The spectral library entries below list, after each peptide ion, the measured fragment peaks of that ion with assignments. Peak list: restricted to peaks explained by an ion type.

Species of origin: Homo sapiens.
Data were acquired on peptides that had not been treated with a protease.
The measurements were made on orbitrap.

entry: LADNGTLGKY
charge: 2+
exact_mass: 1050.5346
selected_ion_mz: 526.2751
|m/e|int|ion|
|:-:|:-:|:-:|
|84.081|6|Imm-K-NH3|
|86.097|100|Imm-L/I|
|136.075|17|Imm-Y|
|157.134|52|a2|
|182.081|13|y1|
|186.123|21|int(GK)|
|230.076|1|int(DN)|
|255.108|2|int(NGT-H2O)|
|273.118|1|int(NGT)|
|299.206|4|int(LGK)|
|300.156|6|b3|
|310.175|8|y2|
|367.197|22|y3|
|388.146|2|int(DNGT)|
|425.209|1|y8-H2O++|
|480.282|6|y4|
|554.249|2|b6-H2O|
|555.240|1|b6-NH3|
|572.270|1|b6|
|581.328|4|y5|
|638.351|7|y6|
|752.400|10|y7|
|849.403|2|y8-H2O|
|850.401|4|y8-NH3|
|867.417|38|y8|
|920.434|1|y9-H2O|
|921.431|5|y9-NH3|
|938.454|24|y9|
|1051.535|6|precursor|
Confidence in the match: confident

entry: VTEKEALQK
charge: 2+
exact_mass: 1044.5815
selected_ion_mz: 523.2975
|m/e|int|ion|
|:-:|:-:|:-:|
|84.045|5|Imm-E-H2O|
|84.081|24|Imm-K-NH3|
|86.097|7|Imm-L/I|
|101.071|9|Imm-Q|
|102.055|4|Imm-E|
|130.086|12|y1-NH3|
|147.113|24|y1|
|173.128|28|a2|
|183.113|13|b2-H2O|
|201.123|17|b2|
|203.102|6|int(TE-CO)|
|231.097|6|int(TE)|
|242.151|2|int(LQ)|
|257.160|6|y2-H2O|
|258.144|15|y2-NH3|
|275.171|7|y2|
|312.154|4|b3-H2O|
|313.185|2|int(ALQ)|
|350.207|2|y6-NH3++|
|358.718|5|y6++|
|388.254|6|y3|
|423.241|6|y7++|
|442.269|7|y4-NH3|
|459.291|13|y4|
|488.231|2|int(TEKE)|
|569.289|5|b5-H2O|
|570.322|3|y5-H2O|
|571.311|5|y5-NH3|
|587.305|5|b5|
|588.335|27|y5|
|658.341|9|b6|
|716.427|34|y6|
|771.423|13|b7|
|827.456|24|y7-H2O|
|845.472|43|y7|
|928.506|11|y8-H2O|
|929.486|3|y8-NH3|
|946.522|100|y8|
|1045.589|87|precursor|
Confidence in the match: confident

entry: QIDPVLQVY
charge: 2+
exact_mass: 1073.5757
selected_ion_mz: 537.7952
|m/e|int|ion|
|:-:|:-:|:-:|
|86.097|100|Imm-L/I|
|101.071|16|a1|
|136.076|83|Imm-Y|
|182.081|62|y1|
|242.150|9|b2|
|437.198|13|b4-NH3|
|553.297|17|b5|
|666.377|10|b6|
Confidence in the match: fairly confident

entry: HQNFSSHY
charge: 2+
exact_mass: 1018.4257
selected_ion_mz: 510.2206
|m/e|int|ion|
|:-:|:-:|:-:|
|110.072|100|Imm-H|
|120.081|2|Imm-F|
|136.076|4|Imm-Y|
|182.081|2|y1|
|197.103|3|int(SH-CO)|
|225.098|3|int(SH)|
|248.115|2|b2-H2O|
|249.098|6|b2-NH3|
|266.124|10|b2|
|301.131|2|y2-H2O|
|319.140|12|y2|
|362.157|1|b3-H2O|
|380.168|1|b3|
|459.198|1|int(FSSH)|
|493.202|3|y4|
|527.231|4|b4|
|596.261|2|b5-H2O|
|614.273|2|b5|
|683.289|13|b6-H2O|
|701.302|8|b6|
|754.314|5|y6|
|810.363|9|a7|
|820.347|3|b7-H2O|
|838.360|3|b7|
|865.344|6|y7-NH3|
|882.376|3|y7|
|1019.434|19|precursor|
Confidence in the match: confident

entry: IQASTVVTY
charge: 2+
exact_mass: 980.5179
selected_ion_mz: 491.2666
|m/e|int|ion|
|:-:|:-:|:-:|
|72.081|61|Imm-V|
|74.060|55|Imm-T|
|84.045|4|Imm-Q-NH3|
|86.097|58|Imm-L/I|
|101.071|4|Imm-Q|
|136.075|59|Imm-Y|
|173.128|8|int(TV-CO)|
|182.081|100|y1|
|200.103|7|int(QA)|
|201.123|15|int(TV)|
|225.123|4|b2-NH3|
|242.149|23|b2|
|265.118|12|y2-H2O|
|270.144|6|int(STV-H2O)|
|283.128|79|y2|
|287.134|4|int(QAS)|
|288.154|4|int(STV)|
|300.191|4|int(TVV)|
|313.186|12|b3|
|359.191|7|int(ASTV)|
|364.188|5|y3-H2O|
|483.254|7|b5-H2O|
|501.266|4|b5|
|582.326|12|b6-H2O|
|600.336|13|b6|
Confidence in the match: confident